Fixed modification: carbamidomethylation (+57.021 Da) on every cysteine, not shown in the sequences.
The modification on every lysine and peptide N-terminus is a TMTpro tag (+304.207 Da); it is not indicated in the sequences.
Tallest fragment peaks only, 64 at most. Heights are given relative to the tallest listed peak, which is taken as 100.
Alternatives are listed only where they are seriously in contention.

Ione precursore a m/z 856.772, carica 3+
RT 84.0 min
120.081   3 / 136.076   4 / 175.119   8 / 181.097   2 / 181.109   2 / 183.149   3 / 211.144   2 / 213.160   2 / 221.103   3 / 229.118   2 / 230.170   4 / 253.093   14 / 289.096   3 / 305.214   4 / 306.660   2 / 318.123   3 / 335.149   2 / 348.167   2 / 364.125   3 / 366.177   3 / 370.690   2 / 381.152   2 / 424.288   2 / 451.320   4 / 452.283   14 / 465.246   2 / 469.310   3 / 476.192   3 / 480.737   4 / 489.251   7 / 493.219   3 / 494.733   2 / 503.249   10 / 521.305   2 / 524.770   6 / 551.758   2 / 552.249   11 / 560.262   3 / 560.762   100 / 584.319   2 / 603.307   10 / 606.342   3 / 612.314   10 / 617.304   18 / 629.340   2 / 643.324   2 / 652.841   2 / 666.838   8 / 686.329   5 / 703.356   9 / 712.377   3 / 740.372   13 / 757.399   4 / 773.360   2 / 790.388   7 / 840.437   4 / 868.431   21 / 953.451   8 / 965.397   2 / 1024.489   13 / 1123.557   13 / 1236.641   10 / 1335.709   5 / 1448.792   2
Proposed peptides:
- FCQQHDIVIVAYSPLGTCR: 99%
Mods: only the fixed ones
Formula: C107[13C]7H179N29[15N]2O32S2
Calculated monoisotopic mass: 2567.2949 Da
From protein: RCG27878 (Akr1d1, A6IEQ7)
Protein positions: 207-225
Protein's organism: Rattus norvegicus
Observed mass: 2567.294 Da
Residues the ladder does not order: P14-L15, G16-T17
Ion assignments: 120.081 imm F, 136.076 imm Y, 175.119 y_1, 183.149 internal-PL-CO, 211.144 internal-PL, 213.160 internal-IV, 229.118 internal-DI, 253.093 internal-HD, 289.096 internal-CQ, 305.214 whole tag, 318.123 y_2-NH3, 335.149 y_2, 366.177 internal-HDI, 381.152 internal-QHD, 424.288 a_1, 452.283 b_1, 465.246 internal-HDIV, 476.192 y_4-NH3, 493.219 y_4, 494.733 b_5-NH3++, 503.249 b_5++, 551.758 b_6-H2O++, 552.249 b_6-NH3++, 560.762 b_6++, 584.319 a_2, 612.314 b_2, 617.304 b_7++, 666.838 b_8++, 686.329 y_6-NH3, 703.356 y_6, 712.377 a_3, 740.372 b_3, 773.360 y_7-NH3, 790.388 y_7, 840.437 a_4, 868.431 b_4, 953.451 y_8, 1024.489 y_9, 1123.557 y_10, 1236.641 y_11, 1335.709 y_12, 1448.792 y_13

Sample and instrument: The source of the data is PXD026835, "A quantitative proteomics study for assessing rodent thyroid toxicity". Sample species: Rattus norvegicus. Sample conditions: strain: Wistar (RjHan:WI), male; material: liver; fraction: 2. Digestion was done with trypsin. Fragmentation was carried out by HCD, with Q Exactive HF as the instrument.